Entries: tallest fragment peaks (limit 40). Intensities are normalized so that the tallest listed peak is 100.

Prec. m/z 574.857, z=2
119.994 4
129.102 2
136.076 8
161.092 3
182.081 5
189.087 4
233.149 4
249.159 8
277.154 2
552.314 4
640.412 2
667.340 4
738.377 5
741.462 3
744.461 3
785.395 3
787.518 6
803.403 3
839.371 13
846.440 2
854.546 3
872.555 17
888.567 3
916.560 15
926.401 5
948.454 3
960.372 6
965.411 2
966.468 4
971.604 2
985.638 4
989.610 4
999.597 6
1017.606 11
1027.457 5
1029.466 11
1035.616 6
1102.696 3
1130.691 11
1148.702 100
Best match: YIKRLLETL, 0.99
Mods: none
Theoretical neutral mass: 1147.6965 Da
Organism: Homo sapiens
Observed mass: 1147.699 Da
Order not fixed by the main ion series: R4-L6
Peak assignments: [(1148.702, "parent"), (872.555, "y7"), (916.560, "b7"), (1017.606, "b8"), (136.076, "immonium Y"), (249.159, "a2"), (999.597, "b8-H2O"), (787.518, "b6"), (233.149, "y2"), (985.638, "y8"), (989.610, "a8"), (854.546, "y7-H2O"), (888.567, "a7"), (744.461, "y6"), (277.154, "b2")]

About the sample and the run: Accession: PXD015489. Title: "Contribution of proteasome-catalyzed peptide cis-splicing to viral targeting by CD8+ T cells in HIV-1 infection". Origin (species): Homo sapiens. The sample: strain: C8166; material: T cell line cells; treatment: uninfected; extract: HLA class I-bound peptides (W6/32 immunoprecipitation). The analysis was done without digesting the sample with a protease. Instrument for these spectra: Orbitrap Fusion Lumos.